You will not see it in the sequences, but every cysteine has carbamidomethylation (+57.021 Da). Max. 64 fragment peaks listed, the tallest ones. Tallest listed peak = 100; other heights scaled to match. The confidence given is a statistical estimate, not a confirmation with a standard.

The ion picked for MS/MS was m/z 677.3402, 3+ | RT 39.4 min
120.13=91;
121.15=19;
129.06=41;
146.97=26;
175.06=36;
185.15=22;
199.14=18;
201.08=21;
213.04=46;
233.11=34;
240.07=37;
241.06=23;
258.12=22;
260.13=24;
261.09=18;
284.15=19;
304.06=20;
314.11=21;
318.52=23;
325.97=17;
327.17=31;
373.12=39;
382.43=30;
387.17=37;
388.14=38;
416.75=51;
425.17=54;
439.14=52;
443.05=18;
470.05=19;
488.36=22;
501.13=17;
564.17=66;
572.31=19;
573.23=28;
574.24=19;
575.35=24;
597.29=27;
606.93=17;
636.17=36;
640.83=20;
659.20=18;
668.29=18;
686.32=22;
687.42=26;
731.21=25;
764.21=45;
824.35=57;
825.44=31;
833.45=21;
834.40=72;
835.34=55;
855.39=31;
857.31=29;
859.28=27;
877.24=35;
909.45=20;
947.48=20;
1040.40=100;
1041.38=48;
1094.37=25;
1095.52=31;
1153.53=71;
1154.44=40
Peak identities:
1040.40 → y8
120.13 → imm(F)
1153.53 → y9
564.17 → y4
824.35 → y6
1041.38 → y8 iso1
764.21 → b6
1154.44 → y9 iso1
175.06 → y1
636.17 → b5
877.24 → b7
825.44 → y6 iso1
859.28 → b7-H2O
304.06 → y2
659.20 → y5-H2O
668.29 → b11-H2O 2+
Best match: QNM[+15.9949]VM[+15.9949]QIISEFIFLER
Reliability: almost certain, 99%
Other candidates: none
Chemical formula: C90H144N22O27S2 | Monoisotopic mass: 2029.0013 Da | Error: -1.2 ppm | Explained intensity: 35% | Order taken from the database: Q1-M5, S9-E10, F11-I12, F13-L14

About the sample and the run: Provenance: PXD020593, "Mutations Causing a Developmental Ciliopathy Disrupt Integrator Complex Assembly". The study covers Drosophila melanogaster and Homo sapiens. Digestion: trypsin. Measured on Orbitrap Fusion. The fragment scans are low resolution (about ±0.5 m/z).